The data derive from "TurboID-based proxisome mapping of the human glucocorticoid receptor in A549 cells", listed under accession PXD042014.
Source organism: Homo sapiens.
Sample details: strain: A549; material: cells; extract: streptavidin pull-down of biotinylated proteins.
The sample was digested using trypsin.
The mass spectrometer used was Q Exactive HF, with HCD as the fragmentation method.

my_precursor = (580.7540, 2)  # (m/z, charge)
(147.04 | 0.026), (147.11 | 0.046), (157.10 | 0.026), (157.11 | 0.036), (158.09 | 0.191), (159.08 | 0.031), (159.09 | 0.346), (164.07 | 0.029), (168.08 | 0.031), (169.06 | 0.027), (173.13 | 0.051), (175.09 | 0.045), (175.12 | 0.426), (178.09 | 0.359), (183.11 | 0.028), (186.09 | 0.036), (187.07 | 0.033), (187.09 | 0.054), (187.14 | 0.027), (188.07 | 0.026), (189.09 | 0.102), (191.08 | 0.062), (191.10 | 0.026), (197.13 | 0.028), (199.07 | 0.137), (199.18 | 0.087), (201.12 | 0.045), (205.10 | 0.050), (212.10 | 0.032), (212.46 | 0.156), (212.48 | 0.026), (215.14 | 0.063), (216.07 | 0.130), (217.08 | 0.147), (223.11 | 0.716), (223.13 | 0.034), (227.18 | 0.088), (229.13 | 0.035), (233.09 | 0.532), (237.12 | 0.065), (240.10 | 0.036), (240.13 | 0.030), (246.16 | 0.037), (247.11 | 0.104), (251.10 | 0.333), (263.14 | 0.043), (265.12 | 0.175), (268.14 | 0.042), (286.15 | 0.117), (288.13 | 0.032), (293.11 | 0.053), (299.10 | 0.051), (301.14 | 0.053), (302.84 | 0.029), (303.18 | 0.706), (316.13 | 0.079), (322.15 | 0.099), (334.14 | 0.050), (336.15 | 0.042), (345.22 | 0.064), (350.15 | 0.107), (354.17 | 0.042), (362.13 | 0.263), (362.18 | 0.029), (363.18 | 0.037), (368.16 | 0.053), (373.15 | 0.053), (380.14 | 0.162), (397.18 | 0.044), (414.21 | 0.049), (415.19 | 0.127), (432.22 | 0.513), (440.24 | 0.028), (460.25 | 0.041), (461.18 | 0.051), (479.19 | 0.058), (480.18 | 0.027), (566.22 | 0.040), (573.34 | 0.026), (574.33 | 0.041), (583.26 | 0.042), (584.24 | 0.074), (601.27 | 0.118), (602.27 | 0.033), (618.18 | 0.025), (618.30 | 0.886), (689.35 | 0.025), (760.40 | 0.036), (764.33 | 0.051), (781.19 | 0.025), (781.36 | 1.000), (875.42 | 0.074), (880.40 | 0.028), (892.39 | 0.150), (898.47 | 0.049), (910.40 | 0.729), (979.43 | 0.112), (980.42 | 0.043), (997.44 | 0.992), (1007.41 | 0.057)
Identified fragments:
157.11: y1-H2O+
158.09: y1-NH3+
159.08: EG-CO internal
159.09: W immonium
169.06: EG-H2O internal
175.12: y1+
187.07: EG internal
189.09: SE-CO internal
199.07: SE-H2O internal
217.08: SE internal
223.11: a2+
229.13: y2-NH3+
233.09: b2-H2O+
246.16: y2+
251.10: b2+
265.12: EY-CO internal
286.15: y3-NH3+
288.13: WE-CO internal
293.11: EY internal
301.14: y5-NH3++
303.18: y3+
316.13: WE internal
322.15: YW-CO internal
350.15: YW internal
362.13: b3-H2O+
373.15: WEG internal
380.14: b3+
414.21: y4-H2O+
415.19: y4-NH3+
432.22: y4+
461.18: EYW-H2O internal
479.19: EYW internal
566.22: SEYW internal
601.27: y5-NH3+
618.30: y5+
764.33: y6-NH3+
781.36: y6+
892.39: y7-H2O+
910.40: y7+
979.43: y8-H2O+
980.42: y8-NH3+
997.44: y8+
Likeliest peptide: YSEYWEGAR - almost certain, 99%
PTMs: none; Molecular formula: C53H69N13O17; Calculated mass: 1159.4934 Da; Share of listed intensity explained: 77%; Cleavages seen: 8 of 8; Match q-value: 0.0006; From protein: Pyruvate carboxylase, mitochondrial (PC, P11498); Position in protein: 834-842; Order not shown by the fragments: none